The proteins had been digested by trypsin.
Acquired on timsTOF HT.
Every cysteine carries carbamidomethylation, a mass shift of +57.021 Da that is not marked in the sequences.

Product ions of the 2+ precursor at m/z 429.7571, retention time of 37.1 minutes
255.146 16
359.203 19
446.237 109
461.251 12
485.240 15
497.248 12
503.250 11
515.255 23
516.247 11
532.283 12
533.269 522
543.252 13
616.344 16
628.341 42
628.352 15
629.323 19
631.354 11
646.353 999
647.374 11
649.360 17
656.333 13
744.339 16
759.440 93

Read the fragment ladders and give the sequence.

Taking the precursor at m/z 429.7571 with its charge of 2+, we get a neutral mass of 857.500 Da.

y ladder, starting at 19.018 for water plus a proton, read from the C-terminus:
y 359.203: +340.185 = a gap that this step does not resolve
y 446.237: +87.034 = S
y 533.269: +87.032 = S
y 646.353: +113.084 = L/I
y 759.440: +113.087 = L/I
The gap from the last y ion to the whole peptide (MH+) is 99.07, which corresponds to V

Partial sequence: VLLSS[gap 340.185]. L is written for L/I.

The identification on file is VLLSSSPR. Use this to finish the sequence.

- SPR: calculated 340.186, observed 340.185
The peptide's calculated mass is 857.497 Da.

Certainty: confident
Fragment ions: y6+ at 646.35, y5+ at 533.27, y4+ at 446.24, y7+ at 759.44, y6-H2O+ at 628.34, y5-H2O+ at 515.26, y3+ at 359.20, y6-NH3+ at 629.32, y2-NH3+ at 255.15, y5-NH3+ at 516.25